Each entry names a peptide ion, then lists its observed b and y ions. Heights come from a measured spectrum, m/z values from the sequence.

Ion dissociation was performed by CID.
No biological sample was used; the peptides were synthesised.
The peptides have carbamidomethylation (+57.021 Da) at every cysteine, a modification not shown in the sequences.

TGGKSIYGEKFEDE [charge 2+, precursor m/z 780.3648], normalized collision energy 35
1412.669 1 b13
1297.642 5 b12
1216.537 33 y10
1168.600 9 b11
1129.505 14 y9
1021.531 25 b10
1016.421 54 y8
893.436 28 b9
853.357 44 y7
796.336 3 y6
764.394 6 b8
729.841 4 y13++
707.372 88 b7
706.838 100 b13++
701.330 19 y12++
672.820 8 y11++
667.293 29 y5
649.325 53 b12++
608.772 1 y10++
584.803 9 b11++
544.309 21 b6
539.198 8 y4
511.269 2 b10++
508.714 3 y8++
447.222 1 b9++
431.225 7 b5
392.130 5 y3
344.193 6 b4
263.087 4 y2

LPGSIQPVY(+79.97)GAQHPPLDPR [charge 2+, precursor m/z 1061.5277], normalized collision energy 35
1850.884 100 b17
1735.857 3 b16
1622.773 4 b15
1526.715 17 y13
1525.720 7 b14
1429.662 7 y12
1428.667 23 b13
1330.594 4 y11
1291.608 5 b12
1163.550 1 b11
1092.513 2 b10
1087.564 7 y10
1035.491 8 b9
1030.543 18 y9
1004.986 6 y18++
974.472 11 b18++
959.506 5 y8
956.459 91 y17++
927.949 11 y16++
884.433 2 y15++
868.432 2 b16++
831.447 9 y7
827.891 2 y14++
811.890 1 b15++
792.461 3 b8
763.861 5 y13++
694.388 30 y6
693.393 1 b7
597.336 3 y5
596.340 8 b6
468.282 1 b5
387.199 1 y3

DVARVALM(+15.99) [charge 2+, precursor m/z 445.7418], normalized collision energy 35
725.430 66 b7
676.381 100 y6
612.346 63 b6
605.344 13 y5
541.309 13 b5
388.228 2 y7++
363.219 2 b7++
350.174 11 y3
338.694 4 y6++
286.140 8 b3
279.137 57 y2
215.103 32 b2
166.053 30 y1